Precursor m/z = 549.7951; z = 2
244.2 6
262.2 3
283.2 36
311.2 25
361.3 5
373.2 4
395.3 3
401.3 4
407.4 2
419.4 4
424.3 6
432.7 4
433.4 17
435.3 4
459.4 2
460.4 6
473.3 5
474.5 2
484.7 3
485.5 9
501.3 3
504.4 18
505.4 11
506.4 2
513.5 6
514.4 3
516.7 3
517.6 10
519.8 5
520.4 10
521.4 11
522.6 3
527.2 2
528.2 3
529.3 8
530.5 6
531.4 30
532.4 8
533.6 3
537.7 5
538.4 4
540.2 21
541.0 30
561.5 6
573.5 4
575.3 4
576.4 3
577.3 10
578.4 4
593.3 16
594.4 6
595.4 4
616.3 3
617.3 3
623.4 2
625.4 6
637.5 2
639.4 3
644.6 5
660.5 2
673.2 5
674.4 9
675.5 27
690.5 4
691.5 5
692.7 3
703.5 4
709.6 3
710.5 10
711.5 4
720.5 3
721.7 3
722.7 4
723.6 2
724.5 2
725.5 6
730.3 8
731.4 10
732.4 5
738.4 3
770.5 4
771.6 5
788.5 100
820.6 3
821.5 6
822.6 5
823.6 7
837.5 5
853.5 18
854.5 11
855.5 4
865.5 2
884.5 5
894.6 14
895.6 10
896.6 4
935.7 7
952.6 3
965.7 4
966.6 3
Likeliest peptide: YFLNTVVDK (near certain)
PTMs: none
Precursor error: -0.1 ppm
Intensity explained: 39%
Organism: Clostridioides difficile
Residues whose order the peaks leave open: Y1-F2
Identified fragments: y2 262.2, a2 283.2, b2 311.2, y3 361.3, b3 424.3, y4 460.4, b4-H2O 520.4, b4-NH3 521.4, b4-NH3 iso1 522.6, b4 538.4, p-H2O²⁺ 541.0, y5 561.5, b5 639.4, y6 675.5, a6 710.5, b6-H2O 720.5, b6 738.4, y7-H2O 770.5, y7 788.5, b7 837.5, b8 952.6

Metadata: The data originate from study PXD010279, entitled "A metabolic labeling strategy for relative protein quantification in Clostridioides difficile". The sample was obtained from Clostridioides difficile 630. The sample: strain: 630Δerm; material: cells; extract: cytosolic protein fraction; medium: brain heart infusion (BHI) complex medium; time: late exponential phase; internal standard: 15N-labelled cells grown on 15N-CDCM. Protease: trypsin. The instrument in this experiment was LTQ Orbitrap Velos; ions were fragmented by CID. Fragments were measured at unit resolution, so match them within 0.5 m/z.